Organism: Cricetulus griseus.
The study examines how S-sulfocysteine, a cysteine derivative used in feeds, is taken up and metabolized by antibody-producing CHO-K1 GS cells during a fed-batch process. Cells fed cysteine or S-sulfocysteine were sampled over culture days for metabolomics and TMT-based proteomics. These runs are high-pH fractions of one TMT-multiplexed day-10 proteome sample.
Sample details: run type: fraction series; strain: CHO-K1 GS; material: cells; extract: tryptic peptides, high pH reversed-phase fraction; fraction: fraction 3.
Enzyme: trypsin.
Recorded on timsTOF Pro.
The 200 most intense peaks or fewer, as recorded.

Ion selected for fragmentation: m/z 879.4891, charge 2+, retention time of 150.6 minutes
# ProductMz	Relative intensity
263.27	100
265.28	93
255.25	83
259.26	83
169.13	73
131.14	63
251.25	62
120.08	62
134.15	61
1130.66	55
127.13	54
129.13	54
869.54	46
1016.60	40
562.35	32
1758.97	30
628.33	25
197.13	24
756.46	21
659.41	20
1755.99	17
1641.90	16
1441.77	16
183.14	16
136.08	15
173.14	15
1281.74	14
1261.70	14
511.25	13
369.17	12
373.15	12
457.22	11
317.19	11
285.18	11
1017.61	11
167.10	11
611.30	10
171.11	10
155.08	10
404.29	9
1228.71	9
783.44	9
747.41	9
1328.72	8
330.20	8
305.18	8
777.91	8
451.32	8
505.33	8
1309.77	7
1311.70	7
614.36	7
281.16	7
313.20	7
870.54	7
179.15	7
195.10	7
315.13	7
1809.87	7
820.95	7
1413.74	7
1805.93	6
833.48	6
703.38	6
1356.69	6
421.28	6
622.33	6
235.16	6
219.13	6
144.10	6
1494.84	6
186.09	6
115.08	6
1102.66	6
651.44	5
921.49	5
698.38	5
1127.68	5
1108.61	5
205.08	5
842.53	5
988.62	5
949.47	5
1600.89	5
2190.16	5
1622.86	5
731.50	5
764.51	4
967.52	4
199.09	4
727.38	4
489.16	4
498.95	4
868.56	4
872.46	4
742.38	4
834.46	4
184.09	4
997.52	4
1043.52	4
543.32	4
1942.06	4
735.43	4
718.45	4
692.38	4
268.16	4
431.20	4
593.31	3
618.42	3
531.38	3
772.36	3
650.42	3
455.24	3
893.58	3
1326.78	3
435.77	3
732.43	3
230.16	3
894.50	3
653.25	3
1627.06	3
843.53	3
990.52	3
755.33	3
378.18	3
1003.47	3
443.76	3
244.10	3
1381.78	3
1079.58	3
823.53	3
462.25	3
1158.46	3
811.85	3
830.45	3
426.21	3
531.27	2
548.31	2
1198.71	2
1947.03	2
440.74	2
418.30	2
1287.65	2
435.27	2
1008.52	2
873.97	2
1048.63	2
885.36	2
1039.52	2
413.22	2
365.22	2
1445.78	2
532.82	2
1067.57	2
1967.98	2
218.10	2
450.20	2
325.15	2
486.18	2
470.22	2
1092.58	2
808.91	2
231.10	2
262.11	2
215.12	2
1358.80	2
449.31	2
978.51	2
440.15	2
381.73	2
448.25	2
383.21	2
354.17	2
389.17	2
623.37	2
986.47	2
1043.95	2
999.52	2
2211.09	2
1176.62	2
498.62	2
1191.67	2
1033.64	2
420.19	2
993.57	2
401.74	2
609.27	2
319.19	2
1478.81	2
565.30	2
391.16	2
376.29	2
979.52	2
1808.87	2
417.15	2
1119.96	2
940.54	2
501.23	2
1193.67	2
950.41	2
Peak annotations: tag reporter = 131.14 | imm(F) = 120.08 | tag reporter = 134.15 | b8+ = 1130.66 | tag reporter = 127.13 | tag reporter = 129.13 | b6+ = 869.54 | b7+ = 1016.60 | b3+ = 562.35 | y6+ = 628.33 | b5+ = 756.46 | b4+ = 659.41 | internal PVANE = 511.25 | b7+ isotope = 1017.61 | y6-NH3+ = 611.30 | b1+ = 404.29 | b2+ = 505.33 | b10-NH3+ = 1309.77 | b6+ isotope = 870.54 | internal ANE = 315.13 | b12-NH3+ = 1494.84 | a8+ = 1102.66 | b13-H2O+ = 1622.86 | y7+ = 742.38 | b10+ = 1326.78 | a1+ = 376.29
Best hit: (+304.21)-VTGPPIFNPVANEV, 99%
PTMs: a TMTpro tag on the N-terminus; Monoisotopic mass: 1756.9684 Da; Backbone bonds with an ion: 9 of 13; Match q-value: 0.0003